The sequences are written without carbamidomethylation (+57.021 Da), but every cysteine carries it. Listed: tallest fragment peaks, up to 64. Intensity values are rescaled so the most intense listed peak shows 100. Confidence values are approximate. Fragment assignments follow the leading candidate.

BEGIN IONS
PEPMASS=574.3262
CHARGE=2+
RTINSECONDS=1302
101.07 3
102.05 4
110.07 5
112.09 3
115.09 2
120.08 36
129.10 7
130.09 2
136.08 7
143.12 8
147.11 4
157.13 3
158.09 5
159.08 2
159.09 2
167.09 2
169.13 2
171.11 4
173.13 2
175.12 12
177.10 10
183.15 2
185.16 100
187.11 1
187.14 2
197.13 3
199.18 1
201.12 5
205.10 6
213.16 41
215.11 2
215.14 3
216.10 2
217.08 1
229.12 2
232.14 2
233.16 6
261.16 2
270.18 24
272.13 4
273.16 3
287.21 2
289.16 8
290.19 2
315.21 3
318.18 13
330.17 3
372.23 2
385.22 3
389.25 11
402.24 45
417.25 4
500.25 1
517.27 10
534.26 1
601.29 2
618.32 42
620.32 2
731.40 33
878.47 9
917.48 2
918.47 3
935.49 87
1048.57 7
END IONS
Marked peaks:
175.12	y_1 +R
232.14	y_2 +G
289.16	y_3 +G
402.24	y_4 +L
517.27	y_5 +D
618.32	y_6 +T
731.40	y_7 +I
878.47	y_8 +F
935.49	y_9 +G
1048.57	y_10 +L
213.16	b_2 +VL
270.18	b_3 +G
417.25	b_4 +F
158.09	y_1-NH3
215.11	y_2-NH3
272.13	y_3-NH3
385.22	y_4-NH3
500.25	y_5-NH3
601.29	y_6-NH3
917.48	y_9-H2O
918.47	y_9-NH3
185.16	a_2
389.25	a_4
143.12	int. LG-CO
171.11	int. LG
177.10	int. GF-CO
187.14	int. IT-CO
197.13	int. IT-H2O
201.12	int. DL-CO
205.10	int. GF
215.14	int. IT
217.08	int. TD
229.12	int. DL
233.16	int. FI-CO
261.16	int. FI
318.18	int. LGF
330.17	int. ITD
112.09	imm(R-NH3)
120.08	imm(F)
Putative peptide: VLGFITDLGGR, probability 99%
Calculated mass: 1146.6397 Da; Backbone bonds with an ion: 10 of 10; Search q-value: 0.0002; Observed mass: 1146.638 Da; Residues the ladder does not order: none

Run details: Digest: trypsin. The peptide ions were fragmented by HCD; the mass spectrometer was Q Exactive HF.